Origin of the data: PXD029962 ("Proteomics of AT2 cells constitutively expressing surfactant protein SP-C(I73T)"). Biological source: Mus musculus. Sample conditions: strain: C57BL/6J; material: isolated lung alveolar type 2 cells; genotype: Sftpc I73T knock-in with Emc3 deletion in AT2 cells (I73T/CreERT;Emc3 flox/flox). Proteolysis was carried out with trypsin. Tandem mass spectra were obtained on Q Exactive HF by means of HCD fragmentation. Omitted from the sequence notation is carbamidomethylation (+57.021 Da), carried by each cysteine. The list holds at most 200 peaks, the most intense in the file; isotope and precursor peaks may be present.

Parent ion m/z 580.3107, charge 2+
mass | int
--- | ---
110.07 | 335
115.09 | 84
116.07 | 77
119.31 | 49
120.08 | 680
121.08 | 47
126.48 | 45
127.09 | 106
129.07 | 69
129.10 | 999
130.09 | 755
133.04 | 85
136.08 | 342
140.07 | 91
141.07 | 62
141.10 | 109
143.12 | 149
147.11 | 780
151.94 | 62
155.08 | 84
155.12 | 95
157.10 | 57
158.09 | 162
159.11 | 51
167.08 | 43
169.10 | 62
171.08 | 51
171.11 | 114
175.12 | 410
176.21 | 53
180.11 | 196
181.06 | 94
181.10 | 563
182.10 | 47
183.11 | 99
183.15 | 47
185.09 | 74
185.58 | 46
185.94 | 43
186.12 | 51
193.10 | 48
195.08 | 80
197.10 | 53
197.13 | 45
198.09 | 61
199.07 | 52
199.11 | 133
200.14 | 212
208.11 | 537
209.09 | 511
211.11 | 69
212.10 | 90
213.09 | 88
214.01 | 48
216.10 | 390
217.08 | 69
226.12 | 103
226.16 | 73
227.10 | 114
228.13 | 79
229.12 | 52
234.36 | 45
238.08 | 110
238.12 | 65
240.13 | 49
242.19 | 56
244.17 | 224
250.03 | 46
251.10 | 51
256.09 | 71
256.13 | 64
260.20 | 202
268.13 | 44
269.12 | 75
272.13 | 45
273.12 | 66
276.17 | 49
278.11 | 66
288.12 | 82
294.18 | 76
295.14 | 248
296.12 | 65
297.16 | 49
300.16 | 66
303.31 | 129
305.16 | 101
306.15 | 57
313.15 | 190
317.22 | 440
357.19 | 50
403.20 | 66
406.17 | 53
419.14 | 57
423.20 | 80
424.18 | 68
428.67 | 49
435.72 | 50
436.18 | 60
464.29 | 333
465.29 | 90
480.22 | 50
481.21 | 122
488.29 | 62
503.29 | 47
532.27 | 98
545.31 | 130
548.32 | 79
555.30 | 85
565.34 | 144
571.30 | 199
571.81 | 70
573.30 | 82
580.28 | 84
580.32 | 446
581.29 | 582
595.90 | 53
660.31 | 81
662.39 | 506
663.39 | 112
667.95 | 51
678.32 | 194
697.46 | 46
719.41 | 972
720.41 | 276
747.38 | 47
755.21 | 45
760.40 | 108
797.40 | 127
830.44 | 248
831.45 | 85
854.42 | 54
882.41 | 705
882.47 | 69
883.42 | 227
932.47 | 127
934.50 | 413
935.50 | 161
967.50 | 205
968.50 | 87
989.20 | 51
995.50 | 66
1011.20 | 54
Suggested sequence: QPSQGPTFGIK
Estimated confidence: 99%
Elemental formula: C52H82N14O16; Calculated monoisotopic mass: 1158.6033 Da; Precursor error: +3.0 ppm; Matched intensity: 60%; Cleavages seen: 9 of 10; Taxon: Mus musculus; Order taken from the database: Q1-P2
Peak annotations: y1 at 147.11, y2 at 260.20, y3 at 317.22, y4 at 464.29, y5 at 565.34, y6 at 662.39, y7 at 719.41, y9 at 934.50, b2 at 226.12, b3 at 313.15, y1-H2O at 129.10, y1-NH3 at 130.09, y2-H2O at 242.19, y8-NH3 at 830.44, b2-H2O at 208.11, b2-NH3 at 209.09, b3-H2O at 295.14, b3-NH3 at 296.12, b4-H2O at 423.20, b4-NH3 at 424.18, b5-H2O at 480.22, b5-NH3 at 481.21, b7-H2O at 678.32, b9-H2O at 882.41, b10-H2O at 995.50, precursor-H2O²⁺ at 571.30, GP-CO internal at 127.09, GI-CO internal at 143.12, GP internal at 155.08, PS-CO internal at 157.10, PS-H2O internal at 167.08, GI internal at 171.11, PT-H2O internal at 181.10, PS internal at 185.09, SQ-H2O internal at 198.09, PT internal at 199.11, SQ internal at 216.10, GPT-H2O internal at 238.12, GPT internal at 256.13, SQG internal at 273.12, TFG internal at 306.15, GPTF internal at 403.20, Imm-F at 120.08, Imm-F iso1 at 121.08, PT-H2O internal iso1 at 182.10, y4 iso1 at 465.29, precursor-H2O²⁺ iso1 at 571.81, y6 iso1 at 663.39, y7 iso1 at 720.41, y8-NH3 iso1 at 831.45, b9-H2O iso1 at 883.42, y9 iso1 at 935.50